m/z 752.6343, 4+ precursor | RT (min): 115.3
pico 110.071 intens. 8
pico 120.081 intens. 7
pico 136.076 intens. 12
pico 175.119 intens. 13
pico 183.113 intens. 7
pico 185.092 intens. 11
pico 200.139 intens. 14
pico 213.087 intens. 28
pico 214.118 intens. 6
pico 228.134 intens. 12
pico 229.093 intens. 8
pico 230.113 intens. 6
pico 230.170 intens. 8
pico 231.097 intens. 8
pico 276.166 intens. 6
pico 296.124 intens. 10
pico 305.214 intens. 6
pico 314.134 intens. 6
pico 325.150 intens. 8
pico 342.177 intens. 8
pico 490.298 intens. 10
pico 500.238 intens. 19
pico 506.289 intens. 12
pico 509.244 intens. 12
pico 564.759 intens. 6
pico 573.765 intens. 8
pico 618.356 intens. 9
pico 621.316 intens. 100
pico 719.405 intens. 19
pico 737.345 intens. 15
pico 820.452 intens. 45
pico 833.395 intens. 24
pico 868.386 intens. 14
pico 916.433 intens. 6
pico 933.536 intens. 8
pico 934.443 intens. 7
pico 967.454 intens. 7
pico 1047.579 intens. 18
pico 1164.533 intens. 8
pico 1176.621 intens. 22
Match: [TMTpro]-SNDPDTTEVNLNNIENITTQTLTR
Assignment confidence: near certain, 99%
Elemental formula: C118[13C]7H208N34[15N]2O49; Mass error: +0.5 ppm; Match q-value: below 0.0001; Observed mass: 3006.508 Da; Order taken from the database: S1-N2, P4-D5, T7-E8, V9-I14, T21-L22
Fragment annotation: {"y1": 175.119, "int DP-CO": 185.092, "int NL-CO": 200.139, "int DP": 213.087, "int VN": 214.118, "int NL": 228.134, "int NN": 229.093, "int TQ": 230.113, "int TE": 231.097, "y2": 276.166, "int PDT-H2O": 296.124, "intact tag": 305.214, "int PDT": 314.134, "int NLN": 342.177, "y4": 490.298, "b2": 506.289, "y5": 618.356, "b3": 621.316, "y6": 719.405, "y7": 820.452, "b5": 833.395, "b6-H2O": 916.433, "y8": 933.536, "b6": 934.443, "y9": 1047.579, "b8": 1164.533, "y10": 1176.621}

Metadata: The sample material stems from Homo sapiens. The proteins had been digested by trypsin. Mass spectrometer: Orbitrap Exploris 480. Fragmentation method: HCD.